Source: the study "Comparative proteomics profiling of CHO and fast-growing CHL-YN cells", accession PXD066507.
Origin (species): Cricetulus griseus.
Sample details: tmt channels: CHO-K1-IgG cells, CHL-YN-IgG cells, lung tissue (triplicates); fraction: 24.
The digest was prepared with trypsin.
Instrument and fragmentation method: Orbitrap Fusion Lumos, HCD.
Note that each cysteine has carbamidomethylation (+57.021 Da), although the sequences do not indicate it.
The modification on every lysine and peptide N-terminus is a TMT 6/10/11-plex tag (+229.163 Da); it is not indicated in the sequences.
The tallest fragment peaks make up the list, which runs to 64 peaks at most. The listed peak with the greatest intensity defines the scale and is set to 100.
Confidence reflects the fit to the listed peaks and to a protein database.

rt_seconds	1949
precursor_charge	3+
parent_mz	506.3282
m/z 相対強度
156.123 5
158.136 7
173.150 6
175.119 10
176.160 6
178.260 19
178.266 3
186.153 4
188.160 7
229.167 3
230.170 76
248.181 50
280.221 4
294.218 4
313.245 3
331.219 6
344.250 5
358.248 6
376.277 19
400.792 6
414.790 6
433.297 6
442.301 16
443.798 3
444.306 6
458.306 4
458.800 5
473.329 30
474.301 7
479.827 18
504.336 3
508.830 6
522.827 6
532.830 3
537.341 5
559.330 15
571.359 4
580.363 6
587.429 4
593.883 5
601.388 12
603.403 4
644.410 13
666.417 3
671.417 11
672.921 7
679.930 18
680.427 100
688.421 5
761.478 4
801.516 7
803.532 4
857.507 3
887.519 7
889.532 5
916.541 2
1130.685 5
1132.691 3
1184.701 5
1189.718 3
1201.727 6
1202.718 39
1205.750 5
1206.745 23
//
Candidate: TIDKQPK
Probability correct: 0.99
Modifications: only the fixed ones
Formula: C60[13C]12H124N13[15N]3O18
Calculated monoisotopic mass: 1515.9593 Da
Bonds covered: 6 of 6
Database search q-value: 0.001
Neutral mass: 1515.963 Da
Ion assignments: 230.170 [intact tag]; 473.329 [y2]; 376.277 [y1]; 479.827 [y4²⁺]; 559.330 [b3]; 601.388 [y3]; 331.219 [b1]; 522.827 [b5²⁺]; 444.306 [b2]; 458.800 [b4²⁺]; 593.883 [y6²⁺]; 537.341 [y5²⁺]; 571.359 [b6²⁺]